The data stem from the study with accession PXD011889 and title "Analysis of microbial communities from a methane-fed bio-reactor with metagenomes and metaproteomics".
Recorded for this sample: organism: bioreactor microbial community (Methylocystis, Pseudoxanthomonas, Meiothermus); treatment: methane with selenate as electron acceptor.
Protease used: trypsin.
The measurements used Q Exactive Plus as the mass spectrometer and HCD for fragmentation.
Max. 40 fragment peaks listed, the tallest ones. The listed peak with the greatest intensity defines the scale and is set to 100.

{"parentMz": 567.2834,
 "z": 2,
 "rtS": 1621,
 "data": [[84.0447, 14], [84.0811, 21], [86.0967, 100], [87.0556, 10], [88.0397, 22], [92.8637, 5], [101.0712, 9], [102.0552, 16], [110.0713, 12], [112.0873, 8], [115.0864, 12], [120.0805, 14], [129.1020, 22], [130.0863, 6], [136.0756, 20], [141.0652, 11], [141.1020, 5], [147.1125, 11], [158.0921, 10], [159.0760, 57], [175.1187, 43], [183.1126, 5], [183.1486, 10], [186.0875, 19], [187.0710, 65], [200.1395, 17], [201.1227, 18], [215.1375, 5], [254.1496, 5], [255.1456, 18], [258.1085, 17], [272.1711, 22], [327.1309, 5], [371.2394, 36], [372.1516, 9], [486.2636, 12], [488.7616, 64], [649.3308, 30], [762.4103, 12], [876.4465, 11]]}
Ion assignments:
ion	m/z
y1	175.1187
y2	272.1711
y3	371.2394
y4	486.2636
y5	649.3308
y6	762.4103
y7	876.4465
b2	187.0710
b3	258.1085
b4	372.1516
y1-17	158.0921
y2-17	255.1456
a1	88.0397
a2	159.0760
internal-AN	186.0875
imm(L/I)	86.0967
imm(N)	87.0556
imm(R-17)	112.0873
imm(Y)	136.0756
Proposed peptide: DAANIYDVPR
Conf.: confident
Formula: C49H76N14O17 | Bond coverage: 8 of 9 | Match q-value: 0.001 | Protein match: CTP synthase (pyrG, A0ABX6EKM1) | Location: 239-248 | Residues whose order the peaks leave open: D1-A2